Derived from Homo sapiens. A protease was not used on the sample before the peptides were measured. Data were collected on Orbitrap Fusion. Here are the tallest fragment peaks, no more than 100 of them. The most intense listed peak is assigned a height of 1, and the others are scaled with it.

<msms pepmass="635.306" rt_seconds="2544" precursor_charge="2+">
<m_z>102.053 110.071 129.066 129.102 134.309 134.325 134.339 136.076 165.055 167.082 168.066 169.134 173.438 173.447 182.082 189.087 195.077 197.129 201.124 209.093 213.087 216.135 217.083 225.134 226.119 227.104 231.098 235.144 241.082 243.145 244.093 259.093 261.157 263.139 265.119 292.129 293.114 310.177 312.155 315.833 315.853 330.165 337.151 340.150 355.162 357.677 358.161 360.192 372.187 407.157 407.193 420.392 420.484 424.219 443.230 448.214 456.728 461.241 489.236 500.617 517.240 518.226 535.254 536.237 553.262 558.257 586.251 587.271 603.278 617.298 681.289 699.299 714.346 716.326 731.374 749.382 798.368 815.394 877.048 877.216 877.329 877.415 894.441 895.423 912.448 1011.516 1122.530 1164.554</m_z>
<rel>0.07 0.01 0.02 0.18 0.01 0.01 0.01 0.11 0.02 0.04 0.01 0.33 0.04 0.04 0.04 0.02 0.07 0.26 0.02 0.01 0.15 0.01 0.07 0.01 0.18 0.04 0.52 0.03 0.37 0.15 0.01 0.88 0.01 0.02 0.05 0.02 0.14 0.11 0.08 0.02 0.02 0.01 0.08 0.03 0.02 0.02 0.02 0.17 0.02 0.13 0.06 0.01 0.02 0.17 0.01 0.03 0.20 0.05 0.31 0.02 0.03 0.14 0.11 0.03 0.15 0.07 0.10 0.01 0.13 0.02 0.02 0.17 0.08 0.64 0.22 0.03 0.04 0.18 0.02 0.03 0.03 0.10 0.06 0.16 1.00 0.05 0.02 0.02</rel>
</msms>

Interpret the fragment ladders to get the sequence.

Precursor neutral mass is 1268.597 Da (m/z 635.306, charge state 2+).

Here is the y series, read from the C-terminus and starting from water plus a proton (19.018):
y1 182.082: +163.064 = Y
y2 310.177: +128.095 = K
y3 424.219: +114.042 = N
y4 553.262: +129.043 = E
y5 716.326: +163.064 = Y
y6 815.394: +99.068 = V
y7 912.448: +97.054 = P
y8 1011.516: +99.068 = V
Taking the last y ion from MH+ leaves 258.09 = perhaps E + E

In the b series, reading runs from the N-terminus and begins at a proton (1.007):
b2 259.093: +258.086 = perhaps E + E
b3 358.161: +99.068 = V

Putting the steps together: <258.086>VPVYENKY. This is not a full sequence.

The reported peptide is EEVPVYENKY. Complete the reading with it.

258.086: EE, 258.085 by calculation
The whole peptide comes to 1268.592 Da, against 1268.597 measured.

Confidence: almost certain
Fragment ions: a1 (102.053), Y immonium (136.076), int VP-CO (169.134), y1 (182.082), int VP (197.129), a2 (231.098), int VY-CO (235.144), b2-H2O (241.082), int NK (243.145), int EN (244.093), b2 (259.093), int VY (263.139), int YE-CO (265.119), int YE (293.114), y2 (310.177), a3 (330.165), b3-H2O (340.150), b3 (358.161), int PVY (360.192), int ENK (372.187), int YEN (407.157), y3-NH3 (407.193), y3 (424.219), y7-NH3++ (448.214), y7++ (456.728), int PVYE (489.236), y4-H2O (535.254), y4-NH3 (536.237), y4 (553.262), int PVYEN (603.278), y5-NH3 (699.299), y5 (716.326), int PVYENK (731.374), y6-NH3 (798.368), y6 (815.394), y7-H2O (894.441), y7-NH3 (895.423), y7 (912.448), y8 (1011.516)